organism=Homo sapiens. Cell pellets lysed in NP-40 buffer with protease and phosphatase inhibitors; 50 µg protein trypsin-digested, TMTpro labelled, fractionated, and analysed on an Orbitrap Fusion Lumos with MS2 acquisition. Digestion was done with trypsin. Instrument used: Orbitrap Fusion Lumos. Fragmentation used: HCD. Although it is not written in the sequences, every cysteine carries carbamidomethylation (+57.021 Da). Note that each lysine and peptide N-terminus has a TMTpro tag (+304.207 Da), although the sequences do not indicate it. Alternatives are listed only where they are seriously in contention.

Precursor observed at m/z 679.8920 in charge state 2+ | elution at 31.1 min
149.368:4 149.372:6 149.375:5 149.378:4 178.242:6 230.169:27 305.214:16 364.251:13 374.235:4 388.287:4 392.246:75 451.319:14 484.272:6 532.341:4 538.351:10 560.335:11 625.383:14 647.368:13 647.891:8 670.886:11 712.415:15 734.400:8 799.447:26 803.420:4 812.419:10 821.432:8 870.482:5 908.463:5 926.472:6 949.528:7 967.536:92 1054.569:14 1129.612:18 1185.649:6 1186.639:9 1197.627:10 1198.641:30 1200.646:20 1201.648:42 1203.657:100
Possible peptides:
1. SPASSSSK	99%
Mods: only the fixed ones
Elemental formula: C45[13C]14H101N11[15N]4O20
Explained intensity: 51%
Interpreted peaks:
intact tag 305.21
a(1) 364.25
b(1) 392.25
y(1) 451.32
y(7)++ 484.27
a(3) 532.34
y(2) 538.35
b(3) 560.34
y(3) 625.38
b(4) 647.37
precursor-H2O++ 670.89
y(4) 712.42
b(5) 734.40
y(5) 799.45
b(6)-H2O 803.42
b(6) 821.43
y(6) 870.48
b(7) 908.46
y(7)-H2O 949.53
y(7) 967.54